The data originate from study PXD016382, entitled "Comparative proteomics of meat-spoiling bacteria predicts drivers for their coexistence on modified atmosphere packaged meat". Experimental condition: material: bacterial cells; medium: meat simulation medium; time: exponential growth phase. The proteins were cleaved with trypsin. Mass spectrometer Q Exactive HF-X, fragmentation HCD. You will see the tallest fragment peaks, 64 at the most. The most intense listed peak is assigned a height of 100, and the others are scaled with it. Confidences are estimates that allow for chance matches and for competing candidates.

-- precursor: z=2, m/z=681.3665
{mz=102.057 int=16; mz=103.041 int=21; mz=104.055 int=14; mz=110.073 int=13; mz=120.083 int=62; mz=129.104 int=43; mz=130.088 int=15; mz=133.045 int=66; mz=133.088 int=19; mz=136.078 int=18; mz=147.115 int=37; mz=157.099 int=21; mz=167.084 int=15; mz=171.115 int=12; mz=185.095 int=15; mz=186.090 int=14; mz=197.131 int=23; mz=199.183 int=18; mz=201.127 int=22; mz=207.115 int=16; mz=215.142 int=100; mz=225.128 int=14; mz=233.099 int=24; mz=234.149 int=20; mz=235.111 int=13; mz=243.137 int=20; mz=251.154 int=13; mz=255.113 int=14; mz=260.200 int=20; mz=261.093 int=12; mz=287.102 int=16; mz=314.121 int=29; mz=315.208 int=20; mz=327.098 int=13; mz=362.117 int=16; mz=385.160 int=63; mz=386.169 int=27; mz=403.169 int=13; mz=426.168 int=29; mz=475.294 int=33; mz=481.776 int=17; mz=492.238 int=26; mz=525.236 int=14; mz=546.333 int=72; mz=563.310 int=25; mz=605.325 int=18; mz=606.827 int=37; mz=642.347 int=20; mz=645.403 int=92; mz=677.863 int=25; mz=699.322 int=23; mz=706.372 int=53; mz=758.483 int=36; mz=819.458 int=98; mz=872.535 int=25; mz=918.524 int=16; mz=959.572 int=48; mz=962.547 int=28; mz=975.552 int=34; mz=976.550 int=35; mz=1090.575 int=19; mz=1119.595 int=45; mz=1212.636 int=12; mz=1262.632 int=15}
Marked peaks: 102.057 = a1; 129.104 = y1-H2O; 130.088 = y1-NH3; 133.045 = C(cam) immonium; 147.115 = y1; 215.142 = a2; 225.128 = b2-H2O; 243.137 = b2; 260.200 = y2; 362.117 = internal-C(cam)SN; 385.160 = b3-H2O; 403.169 = b3; 475.294 = y4; 546.333 = y5; 645.403 = y6; 699.322 = b6-H2O; 758.483 = y7; 872.535 = y8; 959.572 = y9; 1119.595 = y10
Peptide call: EIC(cam)SNIVASQIK [confident, 99%]
Modified residues: carbamidomethylation on C3 | Formula: C57H100N16O20S | Theoretical neutral mass: 1360.7021 Da | Mass error: +12.0 ppm | Explained intensity: 44% | Cleavages seen: 9 of 11 | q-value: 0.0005 | From protein: tRNA N6-adenosine threonylcarbamoyltransferase (tsaD, A0A7Z8D0S6)